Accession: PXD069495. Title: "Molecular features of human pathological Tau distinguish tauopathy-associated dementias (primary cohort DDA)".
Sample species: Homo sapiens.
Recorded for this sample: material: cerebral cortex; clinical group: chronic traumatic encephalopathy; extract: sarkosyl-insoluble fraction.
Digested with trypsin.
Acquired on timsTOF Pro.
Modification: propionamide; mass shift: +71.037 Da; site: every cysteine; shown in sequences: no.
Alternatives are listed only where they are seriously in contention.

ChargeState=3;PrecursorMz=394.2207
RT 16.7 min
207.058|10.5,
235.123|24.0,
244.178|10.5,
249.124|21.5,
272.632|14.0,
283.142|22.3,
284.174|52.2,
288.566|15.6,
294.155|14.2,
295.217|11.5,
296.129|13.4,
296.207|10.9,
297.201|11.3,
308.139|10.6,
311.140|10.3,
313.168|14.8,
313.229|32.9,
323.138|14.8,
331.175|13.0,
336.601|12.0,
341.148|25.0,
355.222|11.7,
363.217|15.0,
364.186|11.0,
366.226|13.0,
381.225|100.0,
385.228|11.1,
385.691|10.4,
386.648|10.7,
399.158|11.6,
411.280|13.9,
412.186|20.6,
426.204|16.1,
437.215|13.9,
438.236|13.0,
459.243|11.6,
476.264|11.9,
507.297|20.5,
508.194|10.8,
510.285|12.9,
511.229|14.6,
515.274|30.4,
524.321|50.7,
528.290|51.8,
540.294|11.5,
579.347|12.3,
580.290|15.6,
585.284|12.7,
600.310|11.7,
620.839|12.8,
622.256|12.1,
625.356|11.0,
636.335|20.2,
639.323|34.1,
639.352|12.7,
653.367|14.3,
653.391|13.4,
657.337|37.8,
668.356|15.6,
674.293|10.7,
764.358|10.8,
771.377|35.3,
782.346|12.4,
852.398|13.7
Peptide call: KLAPNEFPHK
Reliability: 99%
Molecular formula: C55H85N15O14
Calculated mass: 1179.6400 Da
Share of listed intensity explained: 51%
From protein: Sorting nexin-27 (SNX27, Q96L92)
Species: Homo sapiens
Precursor neutral mass: 1179.640 Da
Fragment ions: 283.142 int APN | 284.174 y2 | 295.217 b3-H2O | 313.229 b3 | 323.138 int PNE-H2O | 341.148 int PNE | 363.217 y3-H2O | 381.225 y3 | 412.186 int APNE | 426.204 y7-NH3++ | 507.297 b5-NH3 | 510.285 y4-H2O | 511.229 int EFPH | 524.321 b5 | 528.290 y4 | 636.335 b6-NH3 | 639.323 y5-H2O | 653.367 b6 | 657.337 y5 | 771.377 y6